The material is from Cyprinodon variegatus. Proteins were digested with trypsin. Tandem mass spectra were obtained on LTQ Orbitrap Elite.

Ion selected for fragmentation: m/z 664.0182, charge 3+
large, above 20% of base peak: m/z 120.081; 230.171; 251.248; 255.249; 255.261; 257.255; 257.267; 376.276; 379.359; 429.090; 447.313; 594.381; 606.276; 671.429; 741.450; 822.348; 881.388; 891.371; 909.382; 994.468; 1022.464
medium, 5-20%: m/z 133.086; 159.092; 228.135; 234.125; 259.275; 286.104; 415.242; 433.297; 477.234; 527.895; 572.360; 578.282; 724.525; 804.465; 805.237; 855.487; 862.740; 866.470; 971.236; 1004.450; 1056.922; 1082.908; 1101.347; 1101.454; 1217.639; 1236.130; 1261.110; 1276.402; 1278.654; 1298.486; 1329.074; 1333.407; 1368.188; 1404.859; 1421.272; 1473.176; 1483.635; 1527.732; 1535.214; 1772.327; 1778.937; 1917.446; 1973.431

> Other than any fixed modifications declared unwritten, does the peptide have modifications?
Yes; a TMT 6/10/11-plex tag on the N-terminus, carbamidomethylation on C2 and a TMT 6/10/11-plex tag on K13.

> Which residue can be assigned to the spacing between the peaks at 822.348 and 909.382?
The difference is 87.034, which corresponds to serine (S), residue mass 87.032.

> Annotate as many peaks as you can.
* 376.276 = y1
* 447.313 = y2
* 594.381 = y3
* 741.450 = y4
* 855.487 = y5
* 477.234 = b2
* 606.276 = b3
* 822.348 = b5
* 909.382 = b6
* 1022.464 = b7
* 891.371 = b6-18
* 1004.450 = b7-18
* 578.282 = a3
* 881.388 = a6
* 994.468 = a7
* 120.081 = imm(F)
* 230.171 = whole tag

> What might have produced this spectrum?
* [TMT6plex]-SC[Carbamidomethyl]ETDSLINFFAK[TMT6plex]	99%

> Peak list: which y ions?
y1, y2, y3, y4 and y5.